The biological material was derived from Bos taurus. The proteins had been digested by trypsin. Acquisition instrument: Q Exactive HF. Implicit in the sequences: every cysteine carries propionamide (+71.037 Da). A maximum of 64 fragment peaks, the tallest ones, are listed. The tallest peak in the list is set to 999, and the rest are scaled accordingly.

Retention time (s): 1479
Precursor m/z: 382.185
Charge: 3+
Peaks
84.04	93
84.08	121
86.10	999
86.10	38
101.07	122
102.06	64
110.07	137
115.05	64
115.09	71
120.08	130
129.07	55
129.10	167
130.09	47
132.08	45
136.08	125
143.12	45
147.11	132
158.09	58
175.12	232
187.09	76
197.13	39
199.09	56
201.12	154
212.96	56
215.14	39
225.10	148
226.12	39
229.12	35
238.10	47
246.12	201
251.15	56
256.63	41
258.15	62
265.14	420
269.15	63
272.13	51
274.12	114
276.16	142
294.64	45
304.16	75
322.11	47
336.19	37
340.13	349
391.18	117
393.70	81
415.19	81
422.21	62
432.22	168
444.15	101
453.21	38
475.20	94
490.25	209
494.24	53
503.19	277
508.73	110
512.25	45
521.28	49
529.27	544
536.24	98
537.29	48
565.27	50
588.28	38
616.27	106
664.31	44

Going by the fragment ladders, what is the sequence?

The 3+ precursor ion, m/z 382.185, has neutral mass 1143.533 Da.

With water plus a proton (19.018) as the starting point, the y ladder from the C-terminus reads:
y1 175.12: +156.10 = R
y2 304.16: +129.04 = E
y3 432.22: +128.06 = Q
y4 529.27: +97.05 = P
MH+ - last y ion: 615.27 = an unread stretch

In the b series, reading runs from the N-terminus and begins at a proton (1.007):
b2 225.10: +224.09 = maybe H + S; order not shown
b3 340.13: +115.03 = D
b4 503.19: +163.06 = Y
b5 616.27: +113.08 = L/I

What the steps support is (224.09 Da)DYLPQER; they leave the rest open. Each L may be isoleucine.

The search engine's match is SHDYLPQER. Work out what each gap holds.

The gap of 224.09 is SH, calculated 224.091.
The whole peptide comes to 1143.531 Da, against 1143.533 measured.

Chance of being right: 99%
Peak annotations:
m/z 84.04: imm(E-H2O)
m/z 86.10: imm(L/I)
m/z 101.07: imm(Q)
m/z 102.06: imm(E)
m/z 110.07: imm(H)
m/z 136.08: imm(Y)
m/z 158.09: y1-NH3
m/z 175.12: y1
m/z 225.10: b2
m/z 226.12: int(PQ)
m/z 256.63: y4-NH3++
m/z 265.14: y4++
m/z 304.16: y2
m/z 322.11: b3-H2O
m/z 340.13: b3
m/z 415.19: y3-NH3
m/z 432.22: y3
m/z 475.20: a4
m/z 503.19: b4
m/z 512.25: y4-NH3
m/z 529.27: y4
m/z 588.28: a5
m/z 616.27: b5